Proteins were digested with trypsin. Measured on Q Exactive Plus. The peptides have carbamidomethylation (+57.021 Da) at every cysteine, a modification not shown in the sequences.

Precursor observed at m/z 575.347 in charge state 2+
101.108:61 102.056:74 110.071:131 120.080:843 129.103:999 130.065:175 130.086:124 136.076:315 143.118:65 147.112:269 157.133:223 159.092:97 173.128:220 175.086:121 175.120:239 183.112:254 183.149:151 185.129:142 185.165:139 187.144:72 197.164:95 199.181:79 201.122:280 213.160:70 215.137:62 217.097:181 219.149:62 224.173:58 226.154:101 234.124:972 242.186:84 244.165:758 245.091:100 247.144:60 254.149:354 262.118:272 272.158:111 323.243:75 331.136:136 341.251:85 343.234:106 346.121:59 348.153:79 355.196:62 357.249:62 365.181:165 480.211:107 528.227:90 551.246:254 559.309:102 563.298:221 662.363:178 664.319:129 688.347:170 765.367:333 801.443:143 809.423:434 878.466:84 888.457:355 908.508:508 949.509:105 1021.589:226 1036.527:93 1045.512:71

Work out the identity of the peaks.
175.120	y1
563.298	y5
662.363	y6
809.423	y7
908.508	y8
1021.589	y9
242.186	b2
341.251	b3
224.173	b2-18
323.243	b3-18
101.108	a1
120.080	F immonium

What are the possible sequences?
KLVFVGMSLR (confidence 99%)

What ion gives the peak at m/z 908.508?
At m/z 908.508: y8, corresponding to the last 8 residues (VFVGMSLR), charge 1+.

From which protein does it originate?
Ribonuclease J (RNJ, Q84W56), residues 355 to 364; number of other genes with the same peptide: 1.